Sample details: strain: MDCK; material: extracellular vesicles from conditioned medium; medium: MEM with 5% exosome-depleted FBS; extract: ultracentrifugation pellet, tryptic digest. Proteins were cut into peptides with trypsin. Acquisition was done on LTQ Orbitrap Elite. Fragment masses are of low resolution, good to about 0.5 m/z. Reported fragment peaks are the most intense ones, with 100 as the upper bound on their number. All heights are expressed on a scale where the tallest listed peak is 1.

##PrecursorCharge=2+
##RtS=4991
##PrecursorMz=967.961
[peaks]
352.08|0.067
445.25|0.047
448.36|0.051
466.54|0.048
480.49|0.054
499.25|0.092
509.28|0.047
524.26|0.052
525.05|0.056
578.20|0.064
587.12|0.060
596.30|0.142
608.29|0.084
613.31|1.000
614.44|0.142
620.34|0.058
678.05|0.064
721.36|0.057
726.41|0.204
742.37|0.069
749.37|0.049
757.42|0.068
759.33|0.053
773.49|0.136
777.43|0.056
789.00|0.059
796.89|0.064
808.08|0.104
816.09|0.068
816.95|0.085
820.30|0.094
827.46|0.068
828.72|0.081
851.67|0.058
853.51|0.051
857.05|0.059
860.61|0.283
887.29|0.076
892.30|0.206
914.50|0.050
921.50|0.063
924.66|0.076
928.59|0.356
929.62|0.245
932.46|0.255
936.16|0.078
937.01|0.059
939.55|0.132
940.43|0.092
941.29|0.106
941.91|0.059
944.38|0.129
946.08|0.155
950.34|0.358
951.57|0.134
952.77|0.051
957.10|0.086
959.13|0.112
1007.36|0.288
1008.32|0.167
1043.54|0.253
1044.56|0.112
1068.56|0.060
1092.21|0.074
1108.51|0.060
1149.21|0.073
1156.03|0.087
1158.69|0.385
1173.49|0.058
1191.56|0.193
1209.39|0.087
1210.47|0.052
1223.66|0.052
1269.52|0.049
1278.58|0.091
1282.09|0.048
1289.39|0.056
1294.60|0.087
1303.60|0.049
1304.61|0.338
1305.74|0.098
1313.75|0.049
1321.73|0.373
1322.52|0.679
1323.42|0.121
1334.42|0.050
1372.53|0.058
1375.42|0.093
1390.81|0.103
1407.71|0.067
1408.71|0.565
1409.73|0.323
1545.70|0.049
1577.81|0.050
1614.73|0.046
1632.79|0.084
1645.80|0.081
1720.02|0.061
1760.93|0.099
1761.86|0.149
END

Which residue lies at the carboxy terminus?
Arginine [R].

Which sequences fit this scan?
  SQSSHSYDDTTLPLIDR (secure)

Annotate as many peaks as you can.
a5 or y4-NH3: 499.25
b5-H2O: 509.28
y5-NH3 or b6-H2O: 596.30
y5: 613.31
y5 isotope: 614.44
y6: 726.41
a7: 749.37
b7-H2O: 759.33
y13^2+: 773.49
b7: 777.43
y14-H2O^2+: 808.08
y14^2+: 816.95
y7: 827.46
y15^2+: 860.61
b8: 892.30
y8: 928.59
y8 isotope: 929.62
precursor-H2O^2+: 959.13
b9: 1007.36
b9 isotope: 1008.32
y9: 1043.54
y9 isotope: 1044.56
b10: 1108.51
y10: 1158.69
b11: 1209.39
b11 isotope: 1210.47
y11-H2O: 1303.60
b12-H2O or y11-NH3: 1304.61
y11: 1321.73
b12: 1322.52
b12 isotope: 1323.42
y12: 1408.71
y12 isotope: 1409.73
y13: 1545.70
y14-H2O: 1614.73
y14: 1632.79
b15: 1645.80
b16: 1760.93

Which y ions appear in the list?
y5, y6, y7, y8, y9, y10, y11, y12, y13, y14 and y15.